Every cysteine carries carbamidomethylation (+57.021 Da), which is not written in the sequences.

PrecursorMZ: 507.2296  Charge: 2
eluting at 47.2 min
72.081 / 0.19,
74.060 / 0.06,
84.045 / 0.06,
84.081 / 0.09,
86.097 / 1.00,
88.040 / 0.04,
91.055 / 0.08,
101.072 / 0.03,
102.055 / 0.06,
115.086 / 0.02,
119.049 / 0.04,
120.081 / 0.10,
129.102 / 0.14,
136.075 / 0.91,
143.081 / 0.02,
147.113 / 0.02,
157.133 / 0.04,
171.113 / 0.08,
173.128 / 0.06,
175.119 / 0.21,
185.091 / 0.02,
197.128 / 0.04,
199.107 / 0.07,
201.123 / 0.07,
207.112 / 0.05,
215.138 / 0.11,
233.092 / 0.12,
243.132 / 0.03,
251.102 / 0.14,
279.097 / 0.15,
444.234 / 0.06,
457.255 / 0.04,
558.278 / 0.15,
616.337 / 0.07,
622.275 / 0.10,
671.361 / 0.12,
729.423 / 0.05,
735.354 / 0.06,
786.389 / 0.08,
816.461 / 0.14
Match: YDINWM[+15.9949]R
ID confidence: 95%
Mods: oxidation on M6 | Formula: C45H64N12O13S | Error: +1.0 ppm | Intensity explained: 62% | Protein: Light harvesting protein (PANT1444_LOCUS7101, A0A7S0ED18) | Position in protein: 61-67 | Organism: Phaeocystis antarctica | Observed mass: 1012.445 Da | Order taken from the database: Y1-D2, N4-M6
What each peak is: immonium L/I = 86.097 | immonium D = 88.040 | immonium Y = 136.075 | y1 = 175.119 | a2 = 251.102 | b2 = 279.097 | y3-CH4SO = 444.234 | y4-CH4SO = 558.278 | y4 = 622.275 | y5-CH4SO = 671.361 | y5 = 735.354 | y6-CH4SO = 786.389

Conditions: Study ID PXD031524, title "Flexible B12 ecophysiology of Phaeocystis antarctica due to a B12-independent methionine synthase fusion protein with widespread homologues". The sample was prepared from Phaeocystis antarctica. The protein sample was treated with trypsin for digestion. Analysis was carried out on Q Exactive.